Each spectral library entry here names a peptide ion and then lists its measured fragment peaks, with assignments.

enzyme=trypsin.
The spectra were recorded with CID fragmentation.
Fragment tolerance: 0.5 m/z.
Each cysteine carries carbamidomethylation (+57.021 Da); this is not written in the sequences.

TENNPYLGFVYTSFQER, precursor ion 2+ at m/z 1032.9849
980.56 ... 100
1233.55 ... 78 [y10]
991.61 ... 57
930.41 ... 56 [y7]
1015.00 ... 35
1606.80 ... 35 [y13]
961.84 ... 32
1013.90 ... 32
992.32 ... 32
1015.78 ... 31
1006.78 ... 27
1234.59 ... 24 [y10 isotope]
767.38 ... 22 [y6]
943.45 ... 22
1176.38 ... 20
987.73 ... 20
1135.54 ... 20 [b10]
1347.68 ... 18
975.16 ... 18
666.25 ... 17 [y5]
1006.09 ... 17
931.39 ... 17 [y7 isotope]
1221.04 ... 17
983.66 ... 16
1000.28 ... 16
815.33 ... 16 [b7-NH3]
1004.96 ... 16
832.41 ... 15 [b7]
1118.46 ... 15 [b10-NH3]
1011.71 ... 15
1012.71 ... 14
998.61 ... 13
1007.61 ... 13
982.53 ... 13 [y16++]
995.16 ... 13
1607.90 ... 13 [y13 isotope]
917.97 ... 12 [y15++]
953.70 ... 12
1023.65 ... 12
986.20 ... 12
997.65 ... 12
942.72 ... 12
910.59 ... 12
1136.56 ... 12 [b10 isotope]
929.36 ... 11
1020.80 ... 11
1346.68 ... 11 [y11]
1003.47 ... 11
973.81 ... 11
797.33 ... 11
814.32 ... 11 [b7-H2O]
768.45 ... 10 [y6 isotope]
1016.42 ... 10
951.31 ... 10
1132.57 ... 10
1256.59 ... 10
798.33 ... 10
1002.47 ... 9
1072.83 ... 9
1298.50 ... 9 [b11]
988.57 ... 9
966.46 ... 9
967.43 ... 9
833.44 ... 9 [b7 isotope]
Certainty: 99%

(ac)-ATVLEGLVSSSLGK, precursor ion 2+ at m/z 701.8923
528.97 ... 100
684.09 ... 89
825.43 ... 67 [b8]
578.29 ... 55 [y6]
692.60 ... 51 [precursor-H2O++]
912.43 ... 47 [b9]
1047.62 ... 44
693.33 ... 40
491.18 ... 39 [y5]
620.01 ... 38
586.35 ... 36
685.04 ... 35
726.34 ... 33 [b7]
1181.64 ... 32
847.42 ... 32 [y9]
887.13 ... 31
690.09 ... 30
943.65 ... 29
572.85 ... 28
932.50 ... 27
721.42 ... 25
613.32 ... 24 [b6]
677.28 ... 24 [y7]
556.25 ... 22 [b5]
717.35 ... 21
404.24 ... 21 [y4]
981.35 ... 21
680.06 ... 20
944.52 ... 19
833.57 ... 19
649.00 ... 19
720.38 ... 19
1056.39 ... 19
826.46 ... 19 [b8 isotope]
1048.57 ... 18
492.25 ... 18 [y5 isotope]
652.37 ... 18
661.25 ... 17
579.38 ... 17 [y6 isotope]
791.48 ... 17
602.29 ... 16
455.18 ... 16
1172.49 ... 16
913.45 ... 16 [b9 isotope]
683.20 ... 16
933.72 ... 16
667.02 ... 16
976.45 ... 15 [y10]
691.28 ... 15
873.44 ... 14
1057.30 ... 14
1171.44 ... 14
427.26 ... 14 [b4]
595.30 ... 13 [b6-H2O or y12++]
667.71 ... 13
1068.50 ... 13 [b11-H2O]
644.79 ... 13
682.09 ... 12
629.42 ... 12
665.99 ... 12
587.77 ... 12
542.32 ... 12
979.50 ... 12
678.31 ... 11 [y7 isotope]
Certainty: 99%

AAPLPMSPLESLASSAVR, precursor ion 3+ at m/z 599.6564
590.29 ... 100 [y6]
463.01 ... 79
718.19 ... 77
546.41 ... 58
639.98 ... 50 [b13++]
552.39 ... 48
587.78 ... 44
581.96 ... 43
463.93 ... 39
480.15 ... 39
723.00 ... 34 [y14++]
591.27 ... 33 [y6 isotope]
519.27 ... 31 [y5]
581.12 ... 30 [b6]
683.45 ... 21 [b14++]
719.33 ... 21
462.10 ... 19
572.87 ... 18
753.47 ... 18
582.97 ... 18
832.47 ... 17
576.55 ... 16
432.16 ... 16 [y4]
564.13 ... 15
558.27 ... 14
554.47 ... 14
827.94 ... 14 [y16++]
975.44 ... 14
520.26 ... 14 [y5 isotope]
547.44 ... 13
540.31 ... 13
565.08 ... 13
811.98 ... 13 [b17++]
524.30 ... 13
569.35 ... 13
574.13 ... 12
566.35 ... 12
572.08 ... 12
353.20 ... 12 [b4]
542.42 ... 12
813.55 ... 12
585.49 ... 12
516.99 ... 11 [y10++]
345.12 ... 11 [y3]
579.19 ... 11
586.50 ... 11
533.77 ... 11
847.33 ... 10
433.11 ... 10
567.31 ... 10
701.32 ... 10
655.48 ... 10
592.55 ... 10
712.43 ... 9
713.61 ... 9
588.71 ... 9
568.51 ... 9
532.69 ... 9
481.00 ... 9
584.21 ... 8
571.30 ... 8
762.39 ... 8 [b16++]
560.94 ... 8
578.17 ... 8
Certainty: 99%

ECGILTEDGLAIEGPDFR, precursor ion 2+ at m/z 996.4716
875.16 ... 100
978.35 ... 73
720.32 ... 69 [y6]
938.74 ... 62
904.51 ... 47 [y8]
979.19 ... 46
946.64 ... 42
961.09 ... 39
969.51 ... 38
955.09 ... 31
591.24 ... 31 [y5]
975.69 ... 28
963.71 ... 26
970.36 ... 26
957.31 ... 26 [b9-H2O]
956.03 ... 26
974.73 ... 25
1272.66 ... 25 [b12]
1141.63 ... 25
1419.59 ... 22 [y13]
971.62 ... 22
833.37 ... 22 [y7]
987.50 ... 21 [precursor-H2O++]
965.89 ... 21
947.70 ... 20
944.63 ... 20
905.46 ... 19 [y8 isotope]
939.42 ... 19
834.34 ... 19
962.54 ... 18
943.59 ... 17
1401.51 ... 17
980.14 ... 17
960.18 ... 17
889.67 ... 15
900.01 ... 15
876.09 ... 15
1159.46 ... 15 [b11]
882.64 ... 15
1383.57 ... 15 [b13-H2O]
958.18 ... 14 [b9-H2O isotope]
1070.39 ... 14 [b10-H2O]
1254.57 ... 14 [b12-H2O]
922.50 ... 14
942.58 ... 14
852.04 ... 14 [y16++]
953.10 ... 14
940.71 ... 13
984.61 ... 13
871.50 ... 13
1189.60 ... 13 [y11]
976.83 ... 13
748.35 ... 13
1533.82 ... 13
1074.55 ... 13 [y10]
1318.52 ... 13 [y12]
894.52 ... 13
858.43 ... 13
951.09 ... 12
968.67 ... 12
1532.59 ... 12
725.01 ... 12
847.44 ... 12
1142.46 ... 12
Certainty: 99%

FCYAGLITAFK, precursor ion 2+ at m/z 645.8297
503.28 ... 100
983.56 ... 74 [y9]
773.76 ... 37
1005.49 ... 32
984.52 ... 29 [y9 isotope]
749.44 ... 25 [y7]
636.89 ... 25 [precursor-H2O++]
627.19 ... 23
820.51 ... 21 [y8]
628.14 ... 19
308.08 ... 18 [b2]
1006.47 ... 16
466.23 ... 14 [y4]
629.07 ... 13
625.08 ... 12
610.09 ... 12
579.16 ... 11
634.00 ... 11
619.40 ... 11
702.03 ... 11
608.34 ... 10
767.97 ... 10
774.41 ... 10
825.37 ... 10 [b7]
1050.44 ... 10
633.02 ... 10
417.17 ... 9
594.22 ... 9
613.76 ... 9
821.48 ... 8 [y8 isotope]
750.43 ... 8 [y7 isotope]
597.00 ... 8
572.85 ... 8
620.24 ... 7
610.99 ... 7
684.35 ... 7
471.11 ... 7 [b3]
634.76 ... 7
795.39 ... 7
542.18 ... 7 [b4]
286.10 ... 7
547.83 ... 7
559.69 ... 6
614.87 ... 6
664.32 ... 6
604.43 ... 6
712.10 ... 6
707.39 ... 6
588.86 ... 6
637.81 ... 6
854.61 ... 6
662.67 ... 6
612.67 ... 5
692.46 ... 5 [y6]
565.22 ... 5
568.88 ... 5
607.35 ... 5
626.11 ... 5
635.91 ... 5
618.48 ... 5
591.17 ... 5
552.38 ... 5
679.41 ... 5
539.78 ... 5
Certainty: 99%